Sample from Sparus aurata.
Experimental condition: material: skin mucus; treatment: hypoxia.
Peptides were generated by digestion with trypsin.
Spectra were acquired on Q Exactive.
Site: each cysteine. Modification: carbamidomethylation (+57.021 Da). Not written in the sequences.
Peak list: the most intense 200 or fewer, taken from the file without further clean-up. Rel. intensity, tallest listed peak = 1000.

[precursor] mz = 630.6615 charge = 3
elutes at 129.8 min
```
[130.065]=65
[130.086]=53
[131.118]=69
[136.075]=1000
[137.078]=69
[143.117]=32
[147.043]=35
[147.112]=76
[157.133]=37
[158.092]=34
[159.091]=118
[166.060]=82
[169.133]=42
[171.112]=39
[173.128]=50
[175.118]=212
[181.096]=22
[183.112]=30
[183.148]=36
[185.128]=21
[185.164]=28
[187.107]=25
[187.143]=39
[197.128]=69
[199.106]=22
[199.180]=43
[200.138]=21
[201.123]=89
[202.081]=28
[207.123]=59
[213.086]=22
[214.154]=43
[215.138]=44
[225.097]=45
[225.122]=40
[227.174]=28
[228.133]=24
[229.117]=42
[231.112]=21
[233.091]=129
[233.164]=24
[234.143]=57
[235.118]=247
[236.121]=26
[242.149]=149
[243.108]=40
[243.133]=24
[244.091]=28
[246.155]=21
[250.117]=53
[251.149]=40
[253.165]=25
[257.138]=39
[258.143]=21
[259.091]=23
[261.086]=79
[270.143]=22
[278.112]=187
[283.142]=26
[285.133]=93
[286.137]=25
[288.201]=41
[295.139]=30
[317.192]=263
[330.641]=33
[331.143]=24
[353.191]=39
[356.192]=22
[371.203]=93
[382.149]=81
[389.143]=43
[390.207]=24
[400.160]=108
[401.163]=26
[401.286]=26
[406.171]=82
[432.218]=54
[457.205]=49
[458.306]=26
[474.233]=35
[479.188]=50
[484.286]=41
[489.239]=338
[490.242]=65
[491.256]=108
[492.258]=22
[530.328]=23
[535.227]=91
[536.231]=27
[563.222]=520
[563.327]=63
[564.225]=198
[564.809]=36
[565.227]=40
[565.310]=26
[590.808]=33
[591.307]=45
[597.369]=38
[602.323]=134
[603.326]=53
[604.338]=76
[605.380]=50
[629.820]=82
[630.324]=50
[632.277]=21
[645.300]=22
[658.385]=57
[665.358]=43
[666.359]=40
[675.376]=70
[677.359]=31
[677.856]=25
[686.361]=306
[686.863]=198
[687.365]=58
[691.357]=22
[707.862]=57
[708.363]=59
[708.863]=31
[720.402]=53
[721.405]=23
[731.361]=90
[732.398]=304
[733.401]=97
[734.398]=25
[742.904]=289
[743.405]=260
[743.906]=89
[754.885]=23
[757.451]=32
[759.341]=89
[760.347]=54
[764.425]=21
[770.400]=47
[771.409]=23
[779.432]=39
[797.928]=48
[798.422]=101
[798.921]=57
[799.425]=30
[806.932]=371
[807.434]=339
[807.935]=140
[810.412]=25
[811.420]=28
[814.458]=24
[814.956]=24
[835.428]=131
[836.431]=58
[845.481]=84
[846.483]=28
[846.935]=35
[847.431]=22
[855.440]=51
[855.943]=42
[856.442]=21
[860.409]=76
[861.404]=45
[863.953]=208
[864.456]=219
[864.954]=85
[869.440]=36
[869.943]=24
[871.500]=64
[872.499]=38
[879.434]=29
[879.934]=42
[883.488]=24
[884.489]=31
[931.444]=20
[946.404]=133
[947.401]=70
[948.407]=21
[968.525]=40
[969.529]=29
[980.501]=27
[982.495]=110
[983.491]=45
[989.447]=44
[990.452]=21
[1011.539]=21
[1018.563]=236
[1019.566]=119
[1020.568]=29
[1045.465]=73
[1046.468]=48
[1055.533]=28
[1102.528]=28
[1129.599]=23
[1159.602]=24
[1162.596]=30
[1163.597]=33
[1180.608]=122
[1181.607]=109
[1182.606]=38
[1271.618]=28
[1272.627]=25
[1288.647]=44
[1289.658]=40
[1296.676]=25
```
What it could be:
  YNQILRIEEELGDAAR - 99%
Chemical formula: C81H132N24O28; Precursor mass error: -0.9 ppm; Intensity explained: 46%; Bonds covered: 14 of 15; Organism: Sparus aurata
Interpreted peaks: {"136.08": "immonium Y", "137.08": "immonium Y iso1", "143.12": "internal-LG-CO", "158.09": "y1-NH3", "171.11": "internal-LG", "175.12": "y1", "199.18": "internal-IL-CO", "214.15": "internal-QI-CO", "215.14": "internal-IE-CO", "225.12": "internal-IE-H2O", "227.17": "internal-IL", "242.15": "internal-QI", "243.11": "internal-NQ", "243.13": "internal-IE", "244.09": "internal-GDA", "246.16": "y2", "250.12": "a2", "259.09": "internal-EE", "261.09": "b2-NH3", "278.11": "b2", "286.14": "internal-LGD", "317.19": "y3", "356.19": "internal-NQI", "389.14": "b3-NH3", "406.17": "b3", "432.22": "y4", "489.24": "y5", "490.24": "y5 iso1", "602.32": "y6", "603.33": "y6 iso1", "677.36": "y12-H2O++", "677.86": "y12-H2O++ iso1", "686.36": "y12++", "686.86": "y12++ iso1", "687.37": "y12++ iso2", "731.36": "y7", "742.90": "y13++", "743.41": "y13++ iso1", "743.91": "y13++ iso2", "797.93": "y14-H2O++", "798.42": "y14-NH3++", "798.92": "y14-NH3++ iso1", "799.43": "y14-NH3++ iso2", "806.93": "y14++", "807.43": "y14++ iso1", "807.94": "y14++ iso2", "855.44": "y15-NH3++", "855.94": "y15-NH3++ iso1", "856.44": "y15-NH3++ iso2", "860.41": "y8", "863.95": "y15++", "864.46": "y15++ iso1", "864.95": "y15++ iso2", "884.49": "b7-NH3", "989.45": "y9", "990.45": "y9 iso1", "1102.53": "y10", "1159.60": "b9", "1271.62": "b10-NH3", "1272.63": "b10-NH3 iso1", "1288.65": "b10", "1289.66": "b10 iso1"}